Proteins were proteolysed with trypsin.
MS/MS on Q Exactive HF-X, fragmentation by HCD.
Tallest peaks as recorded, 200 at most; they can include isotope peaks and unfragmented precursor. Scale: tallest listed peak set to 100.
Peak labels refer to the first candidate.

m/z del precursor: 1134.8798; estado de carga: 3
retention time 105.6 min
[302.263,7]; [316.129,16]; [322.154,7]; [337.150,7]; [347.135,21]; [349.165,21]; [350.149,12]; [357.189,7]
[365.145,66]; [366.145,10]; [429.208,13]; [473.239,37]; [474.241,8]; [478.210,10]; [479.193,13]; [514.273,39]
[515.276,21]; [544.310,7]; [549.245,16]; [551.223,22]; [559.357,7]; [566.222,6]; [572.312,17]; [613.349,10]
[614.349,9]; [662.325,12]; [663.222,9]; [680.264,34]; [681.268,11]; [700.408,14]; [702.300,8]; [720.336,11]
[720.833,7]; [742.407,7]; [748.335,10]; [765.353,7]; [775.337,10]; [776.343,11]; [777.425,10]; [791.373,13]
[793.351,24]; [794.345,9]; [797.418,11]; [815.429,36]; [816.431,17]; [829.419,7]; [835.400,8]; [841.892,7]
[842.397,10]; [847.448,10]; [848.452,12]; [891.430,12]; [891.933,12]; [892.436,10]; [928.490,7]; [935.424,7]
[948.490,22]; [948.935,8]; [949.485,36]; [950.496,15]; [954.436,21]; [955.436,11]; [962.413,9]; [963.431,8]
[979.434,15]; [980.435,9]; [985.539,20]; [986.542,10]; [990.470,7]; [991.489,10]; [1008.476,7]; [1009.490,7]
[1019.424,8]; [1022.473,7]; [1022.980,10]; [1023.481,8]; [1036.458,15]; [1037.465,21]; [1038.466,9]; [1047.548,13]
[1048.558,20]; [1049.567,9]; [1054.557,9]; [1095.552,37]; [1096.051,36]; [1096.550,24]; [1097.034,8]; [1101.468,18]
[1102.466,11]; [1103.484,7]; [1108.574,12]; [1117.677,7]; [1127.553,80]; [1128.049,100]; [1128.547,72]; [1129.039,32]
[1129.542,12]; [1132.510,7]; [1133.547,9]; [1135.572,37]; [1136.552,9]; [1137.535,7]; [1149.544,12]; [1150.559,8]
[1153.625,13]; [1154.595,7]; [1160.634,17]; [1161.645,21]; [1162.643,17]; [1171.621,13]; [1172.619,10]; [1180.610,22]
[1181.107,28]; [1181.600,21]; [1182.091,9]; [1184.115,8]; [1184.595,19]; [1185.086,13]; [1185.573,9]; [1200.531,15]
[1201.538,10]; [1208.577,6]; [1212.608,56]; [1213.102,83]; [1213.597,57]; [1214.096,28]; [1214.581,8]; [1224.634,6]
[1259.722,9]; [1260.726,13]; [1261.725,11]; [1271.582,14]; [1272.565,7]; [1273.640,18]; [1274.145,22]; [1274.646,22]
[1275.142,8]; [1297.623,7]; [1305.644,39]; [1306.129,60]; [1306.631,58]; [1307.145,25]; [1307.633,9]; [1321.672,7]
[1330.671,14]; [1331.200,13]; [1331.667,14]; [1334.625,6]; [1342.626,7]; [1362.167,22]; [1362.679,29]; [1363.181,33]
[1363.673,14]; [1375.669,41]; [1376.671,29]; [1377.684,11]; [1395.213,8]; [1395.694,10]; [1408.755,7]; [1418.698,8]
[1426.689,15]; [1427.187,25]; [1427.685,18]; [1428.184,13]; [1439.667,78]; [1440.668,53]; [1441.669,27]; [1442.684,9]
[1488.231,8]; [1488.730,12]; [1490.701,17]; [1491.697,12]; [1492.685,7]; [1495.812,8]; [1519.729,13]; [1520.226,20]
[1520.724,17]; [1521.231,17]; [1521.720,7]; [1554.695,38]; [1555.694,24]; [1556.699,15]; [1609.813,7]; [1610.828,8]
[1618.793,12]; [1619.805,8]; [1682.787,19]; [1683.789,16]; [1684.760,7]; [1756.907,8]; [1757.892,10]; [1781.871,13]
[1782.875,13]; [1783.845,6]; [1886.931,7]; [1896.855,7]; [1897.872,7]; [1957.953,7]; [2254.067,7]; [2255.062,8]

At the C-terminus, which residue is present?
Arginine (R).

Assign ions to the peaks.
y2 +C(+57.02)R(+14.02) = 349.165, y3 +E = 478.210, y4 +A = 549.245, y5 +L = 662.325, y6 +E = 791.373, y7 +Y = 954.436, y8 +M(+15.99) = 1101.468, y9 +V = 1200.531, y10 +A = 1271.582, y11 +A = 1342.626, y12 +P = 1439.667, y12++ = 720.336, y13 +D = 1554.695, y14 +K = 1682.787, y14++ = 841.892, y15 +V = 1781.871, y15++ = 891.430, y16 +D = 1896.855, y16++ = 948.935, y17++ +F = 1022.473, y19 +PL = 2254.067, y19++ = 1127.553, y21++ +GL = 1212.608, y22++ +W = 1305.644, y23++ +L = 1362.167, y24++ +E = 1426.689, y25++ +W = 1519.729, b3 +NSY = 365.145, b4 +W = 551.223, b5 +E = 680.264, b6 +L = 793.351, b7 +W = 979.434, b8 +G = 1036.458, b9 +L = 1149.544, y8-CH4SO = 1037.465, y12-CH4SO = 1375.669, y13-CH4SO = 1490.701, y14-CH4SO = 1618.793, y19-CH4SO++ = 1095.552, y22-CH4SO++ = 1273.640, b3-H2O = 347.135, b6-H2O = 775.337, b7-NH3 = 962.413, b8-NH3 = 1019.424, b9-NH3 = 1132.510, b22-H2O++ = 1297.623, b24-H2O++ = 1418.698, a3 = 337.150, a6 = 765.353, int. WE = 316.129, int. YW-CO = 322.154, int. YW = 350.149, int. LWG = 357.189, int. PLFD = 473.239, int. YWE = 479.193, int. SYWE = 566.222, int. PLFDV = 572.312, int. PLFDVK = 700.408, int. PLFD 13C = 474.241, b5 13C = 681.268, y12++ 13C = 720.833, y14++ 13C = 842.397, y15++ 13C = 891.933, y15++ 13C2 = 892.436, y7 13C = 955.436, b7 13C = 980.435, y17++ 13C = 1022.980, y17++ 13C2 = 1023.481, y8-CH4SO 13C = 1038.466, y19-CH4SO++ 13C = 1096.051, y19-CH4SO++ 13C2 = 1096.550, y8 13C = 1102.466, y19++ 13C = 1128.049, y19++ 13C2 = 1128.547, y19++ 13C3 = 1129.039, y9 13C = 1201.538, y21++ 13C = 1213.102, y21++ 13C2 = 1213.597, y21++ 13C3 = 1214.096, y22-CH4SO++ 13C = 1274.145, y22-CH4SO++ 13C2 = 1274.646, y22-CH4SO++ 13C3 = 1275.142, y23++ 13C = 1362.679, y23++ 13C2 = 1363.181, y23++ 13C3 = 1363.673, y12-CH4SO 13C = 1376.671, y12-CH4SO 13C2 = 1377.684, y24++ 13C = 1427.187, y24++ 13C2 = 1427.685, y24++ 13C3 = 1428.184, y12 13C = 1440.668, y12 13C2 = 1441.669, y12 13C3 = 1442.684, y13-CH4SO 13C = 1491.697, y25++ 13C = 1520.226, y25++ 13C2 = 1520.724, y25++ 13C3 = 1521.231, y13 13C = 1555.694, y13 13C2 = 1556.699, y14-CH4SO 13C = 1619.805, y14 13C = 1683.789, y15 13C = 1782.875, y16 13C = 1897.872, y19 13C = 2255.062

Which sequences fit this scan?
NSYWELWGLPLFDVKDPAAVM(+15.99)YELAEC(+57.02)R(+14.02) (very high, 99%)

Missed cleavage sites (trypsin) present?
The count is 1, after K15.

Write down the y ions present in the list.
y2, y3, y4, y5, y6, y7, y8, y9, y10, y11, y12, y13, y14, y15, y16, y17, y19, y21, y22, y23, y24 and y25.

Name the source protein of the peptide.
Ribulose bisphosphate carboxylase small subunit (rbcS, P24395), residues 45 to 72.